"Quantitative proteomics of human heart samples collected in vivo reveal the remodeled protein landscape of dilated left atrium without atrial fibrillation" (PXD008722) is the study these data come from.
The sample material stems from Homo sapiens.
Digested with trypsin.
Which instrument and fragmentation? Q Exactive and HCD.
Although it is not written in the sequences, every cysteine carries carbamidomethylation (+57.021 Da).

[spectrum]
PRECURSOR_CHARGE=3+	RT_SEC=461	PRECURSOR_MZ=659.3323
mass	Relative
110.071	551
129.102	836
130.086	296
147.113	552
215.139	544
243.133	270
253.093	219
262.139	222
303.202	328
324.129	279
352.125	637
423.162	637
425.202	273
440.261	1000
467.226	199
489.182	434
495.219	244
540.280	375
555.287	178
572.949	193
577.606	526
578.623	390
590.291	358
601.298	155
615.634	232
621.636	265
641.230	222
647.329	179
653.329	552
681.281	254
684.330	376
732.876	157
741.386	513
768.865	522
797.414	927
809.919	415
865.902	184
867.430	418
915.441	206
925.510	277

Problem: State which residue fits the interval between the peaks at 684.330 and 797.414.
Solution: Taking the difference yields 113.084, in agreement with leucine or isoleucine (L/I), residue mass 113.084.

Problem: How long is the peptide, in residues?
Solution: Its length is 17 residues.

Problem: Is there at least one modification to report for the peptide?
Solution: No, there is none to report.

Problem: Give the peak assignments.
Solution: 147.113 = y1, 303.202 = y3, 440.261 = y4, 555.287 = y5, 684.330 = y6, 797.414 = y7, 925.510 = y8, 741.386 = y13++, 809.919 = y14++, 540.280 = y14+++, 867.430 = y15++, 578.623 = y15+++, 621.636 = y16+++, 243.133 = b2, 495.219 = b4, 681.281 = b6, 590.291 = b10++, 768.865 = b13++, 865.902 = b15++, 915.441 = b16++, 129.102 = y1-H2O, 130.086 = y1-NH3, 732.876 = y13-NH3++, 215.139 = a2, 467.226 = a4, 653.329 = p-H2O+++, 253.093 = internal DH, 324.129 = internal HGE, 110.071 = imm H

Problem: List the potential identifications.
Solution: LEDHGEKNQKLEDHGVK - secure, 99%